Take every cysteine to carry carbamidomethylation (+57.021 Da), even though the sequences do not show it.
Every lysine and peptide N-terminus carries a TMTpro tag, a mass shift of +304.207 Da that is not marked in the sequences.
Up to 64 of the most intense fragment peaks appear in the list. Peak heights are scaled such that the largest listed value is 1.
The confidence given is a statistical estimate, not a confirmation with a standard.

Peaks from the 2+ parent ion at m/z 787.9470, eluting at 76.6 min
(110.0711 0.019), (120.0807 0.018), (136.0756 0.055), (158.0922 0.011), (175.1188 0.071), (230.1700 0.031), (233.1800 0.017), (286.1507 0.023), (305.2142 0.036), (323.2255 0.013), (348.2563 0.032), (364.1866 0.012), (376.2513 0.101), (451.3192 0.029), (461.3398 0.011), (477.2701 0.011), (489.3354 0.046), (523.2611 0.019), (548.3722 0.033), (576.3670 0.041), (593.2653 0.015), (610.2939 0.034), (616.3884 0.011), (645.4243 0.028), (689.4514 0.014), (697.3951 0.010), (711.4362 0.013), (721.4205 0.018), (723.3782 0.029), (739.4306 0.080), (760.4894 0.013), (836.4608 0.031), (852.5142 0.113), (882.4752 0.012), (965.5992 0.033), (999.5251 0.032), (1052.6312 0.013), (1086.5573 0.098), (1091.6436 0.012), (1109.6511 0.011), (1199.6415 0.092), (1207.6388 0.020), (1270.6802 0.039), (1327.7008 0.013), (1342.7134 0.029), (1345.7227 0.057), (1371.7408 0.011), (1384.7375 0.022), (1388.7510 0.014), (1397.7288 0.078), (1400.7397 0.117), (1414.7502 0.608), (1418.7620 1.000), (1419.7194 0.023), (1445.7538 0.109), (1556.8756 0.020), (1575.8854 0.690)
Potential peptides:
  AISYLISGYQR [99%]
Elemental formula: C66[13C]7H116N16[15N]2O20 | Intensity explained: 27% | Bond coverage: 9 of 10 | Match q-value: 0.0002 | Precursor neutral mass: 1573.879 Da | Order taken from the database: Y9-Q10
Identified fragments: 136.0756 is imm(Y); 158.0922 is y1-NH3; 175.1188 is y1; 286.1507 is y2-NH3; 305.2142 is intact tag; 348.2563 is a1; 364.1866 is int(ISY); 376.2513 is b1; 461.3398 is a2; 477.2701 is int(ISYL); 489.3354 is b2; 523.2611 is y4; 548.3722 is a3; 576.3670 is b3; 593.2653 is y5-NH3; 610.2939 is y5; 711.4362 is a4; 721.4205 is b4-H2O; 723.3782 is y6; 739.4306 is b4; 836.4608 is y7; 852.5142 is b5; 965.5992 is b6; 999.5251 is y8; 1052.6312 is b7; 1086.5573 is y9; 1091.6436 is b8-H2O; 1109.6511 is b8; 1199.6415 is y10

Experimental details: Species of origin: Rattus norvegicus. Experimental condition: material: hippocampus; time: aged (70 weeks old at start); tmt mix: ethanol gavage and water gavage rats; fraction: 22. enzyme=trypsin. The mass spectrometer was Q Exactive HF.